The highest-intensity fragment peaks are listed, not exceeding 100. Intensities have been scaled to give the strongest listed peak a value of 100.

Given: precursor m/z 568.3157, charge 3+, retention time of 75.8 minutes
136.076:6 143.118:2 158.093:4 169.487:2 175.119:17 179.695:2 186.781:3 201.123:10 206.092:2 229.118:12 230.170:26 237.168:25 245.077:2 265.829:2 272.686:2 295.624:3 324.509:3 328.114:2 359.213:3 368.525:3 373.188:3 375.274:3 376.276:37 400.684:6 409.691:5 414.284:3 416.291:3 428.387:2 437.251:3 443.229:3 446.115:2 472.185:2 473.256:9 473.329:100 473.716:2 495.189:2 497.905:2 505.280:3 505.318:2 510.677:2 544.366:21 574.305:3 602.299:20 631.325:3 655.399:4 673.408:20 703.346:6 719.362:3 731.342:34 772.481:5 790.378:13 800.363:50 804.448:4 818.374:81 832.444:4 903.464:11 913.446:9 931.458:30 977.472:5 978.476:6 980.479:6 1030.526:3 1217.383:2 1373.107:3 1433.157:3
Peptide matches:
* [TMT6plex]-ENEESIVEAPK[TMT6plex] | 0.99
Matched intensity: 79%; Backbone bonds with an ion: 10 of 10; Protein: G-protein coupled receptor-associated sorting protein 1 (Gprasp1, Q5U4C1); Position in protein: 752-762; Species: Mus musculus; Observed mass: 1701.925 Da; Order not fixed by the main ion series: none
Identified fragments: 201.123 int SI | 229.118 int VE | 230.170 intact tag | 237.168 y2 2+ | 272.686 y3 2+ | 359.213 b1 | 376.276 y1 | 473.256 b2 | 473.329 y2 | 544.366 y3 | 574.305 a3 | 602.299 b3 | 655.399 y4-H2O | 673.408 y4 | 703.346 a4 | 731.342 b4 | 772.481 y5 | 790.378 a5 | 800.363 b5-H2O | 818.374 b5 | 903.464 a6 | 913.446 b6-H2O | 931.458 b6 | 1030.526 b7

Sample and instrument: The sample comes from Mus musculus. Mouse model of Parkinson disease expressing A53T alpha-synuclein was compared with the same model carrying a mild mitochondrial protein import clogger (Ant1 mutant). Detergent-insoluble fractions of spinal cord were analysed by TMT proteomics to find co-aggregating mitochondrial proteins. The digestion used trypsin. The data come from Orbitrap Fusion Lumos.